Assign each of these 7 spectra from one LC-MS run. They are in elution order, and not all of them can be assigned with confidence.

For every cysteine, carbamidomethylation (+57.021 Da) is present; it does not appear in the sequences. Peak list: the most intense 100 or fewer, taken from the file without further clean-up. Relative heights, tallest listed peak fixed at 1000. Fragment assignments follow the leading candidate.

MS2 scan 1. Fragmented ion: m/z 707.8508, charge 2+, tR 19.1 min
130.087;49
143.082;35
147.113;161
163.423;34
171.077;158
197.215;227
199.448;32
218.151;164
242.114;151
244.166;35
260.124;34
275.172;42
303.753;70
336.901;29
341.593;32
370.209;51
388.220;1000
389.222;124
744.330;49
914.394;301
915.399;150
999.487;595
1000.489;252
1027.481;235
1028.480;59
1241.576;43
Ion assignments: 147.113 y1 | 218.151 y2 | 275.172 y3 | 388.220 y4 | 744.330 b8 | 914.394 b10 | 1027.481 b11 | 130.087 y1-NH3 | 370.209 y4-H2O | 999.487 a11 | 143.082 internal P(ox)G-CO | 171.077 internal P(ox)G | 242.114 internal P(ox)GA | 389.222 y4 13C | 915.399 b10 13C | 1000.489 a11 13C | 1028.480 b11 13C
Candidate: GERGEAGSP(ox)GIP(ox)GAK
P(correct): 40%

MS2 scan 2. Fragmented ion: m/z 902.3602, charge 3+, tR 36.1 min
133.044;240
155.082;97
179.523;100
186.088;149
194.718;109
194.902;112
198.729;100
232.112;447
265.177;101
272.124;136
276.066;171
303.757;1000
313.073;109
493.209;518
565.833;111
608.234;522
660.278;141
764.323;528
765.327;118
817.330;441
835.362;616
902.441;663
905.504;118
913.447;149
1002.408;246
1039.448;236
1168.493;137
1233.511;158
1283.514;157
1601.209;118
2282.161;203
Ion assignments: 493.209 y4 | 608.234 y5 | 764.323 y7 | 835.362 y8 | 1039.448 y10 | 1168.493 y11 | 1283.514 y12 | 186.088 b2 | 817.330 b7 | 1002.408 b9 | 272.124 internal GVD | 276.066 internal CD | 133.044 C(cam) immonium | 765.327 y7 13C
Candidate: GQGRCEEGQCVCDEGFAGVDCGEK via the M+1 peak
P(correct): 90%

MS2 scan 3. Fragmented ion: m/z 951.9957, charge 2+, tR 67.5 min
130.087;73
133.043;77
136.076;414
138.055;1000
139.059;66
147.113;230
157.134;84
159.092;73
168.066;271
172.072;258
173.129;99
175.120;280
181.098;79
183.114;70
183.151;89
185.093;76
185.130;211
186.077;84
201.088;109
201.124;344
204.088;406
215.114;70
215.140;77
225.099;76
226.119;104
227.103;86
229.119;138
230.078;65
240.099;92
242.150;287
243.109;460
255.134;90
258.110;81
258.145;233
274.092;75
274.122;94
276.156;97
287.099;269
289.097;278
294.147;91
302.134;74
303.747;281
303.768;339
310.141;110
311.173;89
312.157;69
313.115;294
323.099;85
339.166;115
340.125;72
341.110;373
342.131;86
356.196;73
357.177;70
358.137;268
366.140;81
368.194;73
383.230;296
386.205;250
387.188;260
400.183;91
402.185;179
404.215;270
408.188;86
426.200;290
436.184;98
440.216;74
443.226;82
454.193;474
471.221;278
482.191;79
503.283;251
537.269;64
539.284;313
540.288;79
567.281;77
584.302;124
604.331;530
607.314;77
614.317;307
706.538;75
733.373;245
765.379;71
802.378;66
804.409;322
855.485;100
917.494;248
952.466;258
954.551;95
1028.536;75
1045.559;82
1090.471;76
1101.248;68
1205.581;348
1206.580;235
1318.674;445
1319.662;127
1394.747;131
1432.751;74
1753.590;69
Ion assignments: 147.113 y1 | 276.156 y2 | 404.215 y3 | 503.283 y4 | 604.331 y5 | 733.373 y6 | 804.409 y7 | 917.494 y8 | 1045.559 y9 | 1205.581 y10 | 1318.674 y11 | 229.119 b2 | 400.183 b4 | 471.221 b5 | 584.302 b6 | 130.087 y1-NH3 | 258.145 y2-H2O | 386.205 y3-H2O | 387.188 y3-NH3 | 1028.536 y9-NH3 | 454.193 b5-NH3 | 567.281 b6-NH3 | 201.124 a2 | 443.226 a5 | 242.150 internal GAL | 243.109 internal NGA | 287.099 internal DNG | 302.134 internal AET | 339.166 internal VQE-H2O | 356.196 internal NGAL | 357.177 internal VQE | 358.137 internal DNGA | 133.043 C(cam) immonium | 1206.580 y10 13C
Candidate: LDNGALLCQLAETVQEK via the M+1 peak
P(correct): 99%

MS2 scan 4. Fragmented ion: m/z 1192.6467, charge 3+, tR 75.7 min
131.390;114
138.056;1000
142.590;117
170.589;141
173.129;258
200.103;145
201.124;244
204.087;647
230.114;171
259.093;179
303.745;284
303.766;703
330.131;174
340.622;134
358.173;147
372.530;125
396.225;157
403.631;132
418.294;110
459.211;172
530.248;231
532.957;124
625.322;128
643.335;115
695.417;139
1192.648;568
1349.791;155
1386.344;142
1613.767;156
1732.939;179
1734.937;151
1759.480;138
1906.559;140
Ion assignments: 695.417 y6 | 1732.939 y17 | 201.124 b2 | 459.211 b4 | 530.248 b5 | 643.335 b6 | 1734.937 y34-NH3^2 | 625.322 b6-H2O | 173.129 a2 | 230.114 internal TAG | 330.131 internal EEA | 358.173 internal TQQ
Candidate: SLEEALSQTAGITQQAIVAQNAAVQAVNAHANILK via the M+3 peak
P(correct): 55%

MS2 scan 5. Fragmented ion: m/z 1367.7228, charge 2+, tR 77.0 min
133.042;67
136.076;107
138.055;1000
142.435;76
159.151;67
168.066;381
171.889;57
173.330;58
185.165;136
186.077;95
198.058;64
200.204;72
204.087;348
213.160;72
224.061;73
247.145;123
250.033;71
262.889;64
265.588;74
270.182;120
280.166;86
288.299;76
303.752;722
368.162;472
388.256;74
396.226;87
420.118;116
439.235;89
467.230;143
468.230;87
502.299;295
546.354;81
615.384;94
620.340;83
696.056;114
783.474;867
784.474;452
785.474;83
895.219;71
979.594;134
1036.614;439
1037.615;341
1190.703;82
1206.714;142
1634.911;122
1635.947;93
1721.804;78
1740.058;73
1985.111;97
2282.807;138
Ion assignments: 388.256 y4 | 502.299 y5 | 615.384 y6 | 783.474 y8 | 979.594 y10 | 1036.614 y11 | 1206.714 y13 | 213.160 b2 | 270.182 b3 | 185.165 a2 | 368.162 internal GYF | 396.226 internal PAIN | 420.118 internal SGCD | 467.230 internal VGYF | 133.042 C(cam) immonium | 136.076 Y immonium | 468.230 internal VGYF 13C | 784.474 y8 13C | 785.474 y8 13C2 | 1037.615 y11 13C
Candidate: IVGYFVSGCDPSLMGIGPVPAINGALK via the M+2 peak
P(correct): 90%

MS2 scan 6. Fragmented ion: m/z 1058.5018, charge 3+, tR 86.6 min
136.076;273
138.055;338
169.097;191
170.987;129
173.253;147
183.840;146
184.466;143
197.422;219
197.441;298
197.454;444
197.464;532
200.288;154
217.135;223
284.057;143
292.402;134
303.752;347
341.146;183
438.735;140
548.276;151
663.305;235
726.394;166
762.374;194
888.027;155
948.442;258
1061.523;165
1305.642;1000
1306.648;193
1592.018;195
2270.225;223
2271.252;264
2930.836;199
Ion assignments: 548.276 y5 | 663.305 y6 | 762.374 y7 | 948.442 y9 | 1061.523 y10 | 1305.642 y12 | 341.146 b3-H2O | 136.076 Y immonium | 1306.648 y12 13C
Candidate: ETQYVDDGFPTDFPAIAPFLADVDTSQGR via the M+1 peak
P(correct): 60%

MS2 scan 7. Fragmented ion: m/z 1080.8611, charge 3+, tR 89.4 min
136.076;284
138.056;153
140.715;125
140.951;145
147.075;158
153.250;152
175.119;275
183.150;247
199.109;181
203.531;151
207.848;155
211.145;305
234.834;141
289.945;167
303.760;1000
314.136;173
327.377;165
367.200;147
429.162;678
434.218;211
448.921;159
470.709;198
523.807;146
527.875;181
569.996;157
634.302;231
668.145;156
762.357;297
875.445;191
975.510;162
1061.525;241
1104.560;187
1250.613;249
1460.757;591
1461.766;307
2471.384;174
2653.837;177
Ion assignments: 175.119 y1 | 434.218 y3 | 634.302 y5 | 762.357 y6 | 875.445 y7 | 1250.613 y10 | 1460.757 y12 | 314.136 internal PTD | 429.162 internal PTDD | 136.076 Y immonium | 1461.766 y12 13C
Candidate: MYPTDDSVPLSAGTVDQPLFEVIQEAMQR via the M+3 peak
P(correct): 90%

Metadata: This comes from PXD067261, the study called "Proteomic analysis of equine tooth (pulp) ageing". Species sampled: Equus caballus. Label-free proteomics of horse cheek tooth dental pulp to characterise protein changes with ageing and dental disease. Teeth came from mature adult, old healthy and diseased (apical infection) horses, with old healthy teeth as age-matched controls for disease. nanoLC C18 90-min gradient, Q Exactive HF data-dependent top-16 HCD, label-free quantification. The sample: material: dental pulp of cheek tooth; extract: guanidine hydrochloride extract. The peptides result from digestion with trypsin. Data acquired on Q Exactive HF.